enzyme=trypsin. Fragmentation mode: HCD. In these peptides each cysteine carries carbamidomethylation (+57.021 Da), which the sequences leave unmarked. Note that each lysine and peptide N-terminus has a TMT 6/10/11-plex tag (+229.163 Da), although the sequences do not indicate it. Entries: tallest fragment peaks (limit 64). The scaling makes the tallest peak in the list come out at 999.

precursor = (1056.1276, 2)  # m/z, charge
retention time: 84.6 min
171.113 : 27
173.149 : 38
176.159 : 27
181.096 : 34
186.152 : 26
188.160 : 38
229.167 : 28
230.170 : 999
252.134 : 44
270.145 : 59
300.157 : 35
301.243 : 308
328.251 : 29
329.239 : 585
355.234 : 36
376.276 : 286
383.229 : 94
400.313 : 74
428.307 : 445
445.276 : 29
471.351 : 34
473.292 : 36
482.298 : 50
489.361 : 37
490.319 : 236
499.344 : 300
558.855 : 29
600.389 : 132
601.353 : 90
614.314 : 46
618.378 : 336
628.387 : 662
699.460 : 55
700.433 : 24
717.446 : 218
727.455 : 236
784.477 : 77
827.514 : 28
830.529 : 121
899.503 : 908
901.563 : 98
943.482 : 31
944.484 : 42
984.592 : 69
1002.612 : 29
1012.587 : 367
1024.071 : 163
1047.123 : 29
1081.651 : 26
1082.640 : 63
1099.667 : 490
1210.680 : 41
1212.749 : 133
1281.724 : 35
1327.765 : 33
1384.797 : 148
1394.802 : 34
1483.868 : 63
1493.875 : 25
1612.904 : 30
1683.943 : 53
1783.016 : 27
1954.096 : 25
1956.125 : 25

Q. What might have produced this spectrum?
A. VVAEVGDIPTALVQNK
P(correct): 99%
Could also be: n/a

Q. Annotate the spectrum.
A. 171.113 = int VA | 230.170 = whole tag | 252.134 = int PTA-18 | 270.145 = int PTA | 300.157 = int VAE | 301.243 = a1 | 329.239 = b1 | 376.276 = y1 | 383.229 = int IPTA | 400.313 = a2 | 428.307 = b2 | 471.351 = a3 | 473.292 = y2-17 | 482.298 = int PTALV | 490.319 = y2 | 499.344 = b3 | 600.389 = a4 | 601.353 = y3-17 | 618.378 = y3 | 628.387 = b4 | 699.460 = a5 | 717.446 = y4 | 727.455 = b5 | 784.477 = b6 | 830.529 = y5 | 899.503 = b7 | 901.563 = y6 | 984.592 = a8 | 1002.612 = y7 | 1012.587 = b8 | 1047.123 = parent-18^2+ | 1081.651 = y8-18 | 1082.640 = y8-17 | 1099.667 = y8 | 1210.680 = b10 | 1212.749 = y9 | 1281.724 = b11 | 1384.797 = y11 | 1394.802 = b12 | 1483.868 = y12 | 1493.875 = b13 | 1612.904 = y13 | 1683.943 = y14 | 1783.016 = y15

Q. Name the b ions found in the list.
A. b1, b2, b3, b4, b5, b6, b7, b8, b10, b11, b12 and b13.

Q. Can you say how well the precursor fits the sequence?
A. Compared with the calculated m/z (1056.1275), the error amounts to +0.1 ppm.

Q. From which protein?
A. Ras-related protein Rab-23 (Rab23, P35288, Mus musculus), residues 107 to 122.